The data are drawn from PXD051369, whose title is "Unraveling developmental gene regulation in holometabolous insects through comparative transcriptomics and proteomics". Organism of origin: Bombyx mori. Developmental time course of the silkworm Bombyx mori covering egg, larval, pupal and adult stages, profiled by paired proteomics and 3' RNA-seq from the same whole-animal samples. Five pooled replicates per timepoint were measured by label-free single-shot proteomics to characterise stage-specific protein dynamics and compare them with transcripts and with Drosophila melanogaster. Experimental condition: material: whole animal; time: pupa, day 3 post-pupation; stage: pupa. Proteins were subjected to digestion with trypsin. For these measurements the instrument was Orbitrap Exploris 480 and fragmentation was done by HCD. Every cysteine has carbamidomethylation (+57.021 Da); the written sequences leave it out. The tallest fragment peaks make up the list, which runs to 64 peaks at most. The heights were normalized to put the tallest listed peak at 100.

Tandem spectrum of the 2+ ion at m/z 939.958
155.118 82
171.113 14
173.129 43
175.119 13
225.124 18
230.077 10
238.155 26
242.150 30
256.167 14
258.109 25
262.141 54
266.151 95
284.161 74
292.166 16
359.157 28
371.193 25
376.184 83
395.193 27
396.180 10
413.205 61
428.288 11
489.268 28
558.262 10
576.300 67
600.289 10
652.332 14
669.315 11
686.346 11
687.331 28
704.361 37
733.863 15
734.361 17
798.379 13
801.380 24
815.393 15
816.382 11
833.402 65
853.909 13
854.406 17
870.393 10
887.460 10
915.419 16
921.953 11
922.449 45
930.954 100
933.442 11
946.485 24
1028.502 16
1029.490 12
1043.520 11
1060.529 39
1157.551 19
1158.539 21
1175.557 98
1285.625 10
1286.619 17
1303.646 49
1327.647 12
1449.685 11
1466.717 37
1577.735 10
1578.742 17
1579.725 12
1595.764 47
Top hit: [Acetyl]-LQEYKDNIEQSLNDK
Chance of being right: 85%
Elemental formula: C80H127N21O31 | Calculated mass: 1877.9007 Da | Share of listed intensity explained: 79% | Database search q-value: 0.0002 | Protein: Receptor expression-enhancing protein (693111, A0A8R2GDG7) | Position in protein: 5-19 | Species: Bombyx mori | Residues the ladder does not order: L1-Q2, D14-K15
Peak annotations: 262.141 y2, 376.184 y3, 489.268 y4, 576.300 y5, 833.402 y7, 946.485 y8, 1060.529 y9, 1303.646 y11, 652.332 y11^2, 1466.717 y12, 733.863 y12^2, 1595.764 y13, 798.379 y13^2, 284.161 b2, 413.205 b3, 704.361 b5, 933.442 b7, 1175.557 b9, 359.157 y3-17, 815.393 y7-18, 816.382 y7-17, 1286.619 y11-17, 1449.685 y12-17, 1577.735 y13-18, 1578.742 y13-17, 853.909 y14-17^2, 266.151 b2-18, 395.193 b3-18, 396.180 b3-17, 558.262 b4-18, 686.346 b5-18, 687.331 b5-17, 801.380 b6-18, 915.419 b7-18, 1028.502 b8-18, 1029.490 b8-17, 1157.551 b9-18, 1158.539 b9-17, 256.167 a2, 930.954 parent-18^2, 230.077 int(DN), 258.109 int(QE), 292.166 int(YK), 371.193 int(IEQ), 734.361 y12^2 13C, 854.406 y14-17^2 13C